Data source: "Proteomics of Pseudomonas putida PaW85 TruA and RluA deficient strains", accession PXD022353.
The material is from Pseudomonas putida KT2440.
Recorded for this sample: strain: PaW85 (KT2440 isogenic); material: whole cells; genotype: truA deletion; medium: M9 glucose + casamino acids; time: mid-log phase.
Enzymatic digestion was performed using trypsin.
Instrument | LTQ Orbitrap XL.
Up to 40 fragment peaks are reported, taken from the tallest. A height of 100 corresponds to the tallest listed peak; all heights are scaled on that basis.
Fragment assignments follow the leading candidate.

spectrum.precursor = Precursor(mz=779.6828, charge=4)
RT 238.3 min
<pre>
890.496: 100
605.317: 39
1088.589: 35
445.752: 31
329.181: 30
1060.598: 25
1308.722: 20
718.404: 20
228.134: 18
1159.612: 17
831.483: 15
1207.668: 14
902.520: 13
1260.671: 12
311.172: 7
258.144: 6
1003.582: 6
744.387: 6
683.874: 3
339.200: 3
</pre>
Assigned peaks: 890.496 = y7, 445.752 = y7^2, 1003.582 = y8, 1060.598 = y9, 1207.668 = y10, 1308.722 = y11, 228.134 = b3, 329.181 = b4, 258.144 = y2-H2O, 311.172 = b4-H2O, 744.387 = internal PEFKLE
Possible sequences: {"AGVTPVVFDKNPEIGGLLTFGIPEFKLEK": "90%"}
Modified residues: none
Chemical formula: C147H231N33O41
Monoisotopic mass: 3114.7005 Da
Matched intensity: 63%
Cleavages seen: 7 of 28
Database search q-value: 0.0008
Source protein: Glutamate synthase (NADPH) beta subunit (gltD, Q88CV5)
Residues: 171-199
Species: Pseudomonas putida
Order not shown by the fragments: A1-V3, P5-L18, P23-K29